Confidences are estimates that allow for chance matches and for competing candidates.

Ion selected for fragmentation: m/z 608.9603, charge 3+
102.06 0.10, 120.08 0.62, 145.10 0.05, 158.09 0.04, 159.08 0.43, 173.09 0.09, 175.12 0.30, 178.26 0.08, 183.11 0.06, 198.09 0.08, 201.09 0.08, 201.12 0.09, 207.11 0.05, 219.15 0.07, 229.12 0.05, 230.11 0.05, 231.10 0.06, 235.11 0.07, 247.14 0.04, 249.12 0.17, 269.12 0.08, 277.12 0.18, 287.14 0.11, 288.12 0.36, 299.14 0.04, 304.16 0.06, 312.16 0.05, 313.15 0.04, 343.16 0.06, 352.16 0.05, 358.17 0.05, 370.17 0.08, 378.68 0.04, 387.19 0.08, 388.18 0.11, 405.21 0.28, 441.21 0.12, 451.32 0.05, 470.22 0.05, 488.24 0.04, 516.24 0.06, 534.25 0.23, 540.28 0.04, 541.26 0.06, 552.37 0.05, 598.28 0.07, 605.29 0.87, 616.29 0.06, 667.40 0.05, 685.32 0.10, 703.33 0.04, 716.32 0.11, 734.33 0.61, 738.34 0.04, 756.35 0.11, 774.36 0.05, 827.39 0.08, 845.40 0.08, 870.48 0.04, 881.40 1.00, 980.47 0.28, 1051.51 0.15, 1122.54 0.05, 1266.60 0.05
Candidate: SAEVTAGSAAVFEAETER (0.99)
Error: +2.9 ppm
Cleavages seen: 16 of 17
Precursor neutral mass: 1823.859 Da
Peaks accounted for: y1 (175.12), y2 (304.16), y3 (405.21), y4 (534.25), y5 (605.29), y6 (734.33), y7 (881.40), y8 (980.47), y9 (1051.51), y10 (1122.54), y12 (1266.60), b2 (159.08), b3 (288.12), b4 (387.19), b5 (488.24), b7 (616.29), b8 (703.33), b9 (774.36), b10 (845.40), y1-NH3 (158.09), y2-NH3 (287.14), y3-NH3 (388.18), y4-H2O (516.24), y6-H2O (716.32), b5-H2O (470.22), b6-H2O (541.26), b7-H2O (598.28), b8-H2O (685.32), b9-H2O (756.35), b10-H2O (827.39), int. TA-CO (145.10), int. TA (173.09), int. VT-H2O (183.11), int. AE (201.09), int. VT (201.12), int. VF-CO (219.15), int. EV (229.12), int. TAG (230.11), int. ET (231.10), int. VF (247.14), int. FE-CO (249.12), int. FE (277.12), E immonium (102.06), F immonium (120.08)

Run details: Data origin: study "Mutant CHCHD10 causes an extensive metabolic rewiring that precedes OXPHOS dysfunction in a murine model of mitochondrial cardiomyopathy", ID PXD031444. The biological material was derived from Mus musculus. Sample conditions: material: heart. Protease: trypsin. Acquired on Orbitrap Fusion Lumos with HCD.